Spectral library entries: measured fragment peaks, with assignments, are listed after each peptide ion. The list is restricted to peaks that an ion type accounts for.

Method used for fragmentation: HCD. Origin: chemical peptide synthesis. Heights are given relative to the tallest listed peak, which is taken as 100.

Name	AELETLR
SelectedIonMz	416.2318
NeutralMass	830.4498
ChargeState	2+
# m/z | int [%] | assignment
173.092 | 53 | a2
175.119 | 7 | y1
197.128 | 3 | int(TL-H2O)
201.087 | 47 | b2
215.139 | 6 | int(TL)
225.123 | 2 | int(EL-H2O)
243.134 | 5 | int(EL)
271.176 | 1 | y2-NH3
288.203 | 4 | y2
307.187 | 3 | y5-H2O++
314.171 | 3 | b3
316.192 | 6 | y5++
344.180 | 1 | int(LET)
372.223 | 1 | y3-NH3
389.250 | 26 | y3
500.283 | 5 | y4-H2O
518.293 | 42 | y4
613.367 | 2 | y5-H2O
631.377 | 100 | y5
742.409 | 5 | y6-H2O
760.419 | 6 | y6
//
Match probability: 0.99

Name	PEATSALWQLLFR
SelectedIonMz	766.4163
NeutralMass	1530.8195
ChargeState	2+
# m/z | int [%] | assignment
120.081 | 46 | F immonium
159.091 | 14 | W immonium
175.119 | 43 | y1
199.108 | 91 | a2
227.102 | 100 | b2
242.149 | 21 | int(QL)
298.140 | 57 | b3
315.143 | 12 | int(WQ)
322.187 | 12 | y2
381.176 | 20 | b4-H2O
428.231 | 13 | int(LWQ)
435.271 | 11 | y3
539.245 | 14 | b6-H2O
548.360 | 13 | y4
659.389 | 12 | y5-NH3
676.413 | 27 | y5
845.453 | 11 | y6-NH3
862.497 | 73 | y6
975.585 | 57 | y7
1046.612 | 45 | y8
1133.637 | 54 | y9
1234.712 | 50 | y10
1288.730 | 37 | y11-NH3
1305.739 | 74 | y11
1434.765 | 38 | y12
//
Match probability: 0.99

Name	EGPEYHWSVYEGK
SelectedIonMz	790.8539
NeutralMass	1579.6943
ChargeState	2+
# m/z | int [%] | assignment
102.055 | 8 | a1
110.071 | 18 | H immonium
129.102 | 37 | y1-H2O
130.086 | 12 | y1-NH3
136.075 | 34 | Y immonium
147.112 | 26 | y1
186.124 | 21 | y2-H2O
187.108 | 8 | y2-NH3
204.134 | 99 | y2
227.102 | 28 | int(PE)
266.114 | 12 | b3-H2O
293.115 | 10 | int(EY)
315.166 | 35 | y3-H2O
324.146 | 7 | int(HW)
333.177 | 33 | y3
390.165 | 9 | int(PEY)
395.154 | 30 | b4-H2O
413.167 | 8 | b4
496.239 | 41 | y4
503.242 | 15 | y8++
558.224 | 7 | b5-H2O
584.777 | 13 | y9++
595.308 | 13 | y5
682.343 | 36 | y6
685.293 | 10 | a6
695.277 | 30 | b6-H2O
697.823 | 37 | y11++
713.283 | 24 | b6
726.325 | 28 | y12++
781.849 | 100 | parent-H2O++
850.404 | 8 | y7-H2O
868.419 | 53 | y7
881.356 | 19 | b7-H2O
968.382 | 27 | b8-H2O
986.402 | 13 | b8
987.466 | 8 | y8-H2O
1005.476 | 51 | y8
1085.469 | 13 | b9
1168.552 | 28 | y9
1248.530 | 17 | b10
1297.595 | 11 | y10
1359.548 | 12 | b11-H2O
1377.572 | 12 | b11
1416.580 | 6 | b12-H2O
1434.632 | 6 | y12-NH3
//
Match probability: 0.99

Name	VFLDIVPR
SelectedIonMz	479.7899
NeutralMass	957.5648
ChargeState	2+
# m/z | int [%] | assignment
120.081 | 20 | F immonium
175.119 | 1 | y1
201.123 | 2 | int(LD-CO)
219.149 | 65 | a2
229.118 | 3 | int(LD)
233.165 | 6 | int(FL-CO)
247.144 | 50 | b2
255.146 | 2 | y2-NH3
261.160 | 3 | int(FL)
272.172 | 9 | y2
342.202 | 1 | int(LDI)
356.721 | 3 | y6++
360.229 | 3 | b3
371.240 | 12 | y3
376.186 | 3 | int(FLD)
430.255 | 4 | y7++
475.255 | 5 | b4
484.324 | 26 | y4
560.344 | 1 | a5
588.337 | 1 | b5
599.351 | 56 | y5
712.435 | 100 | y6
859.503 | 16 | y7
//
Match probability: 0.99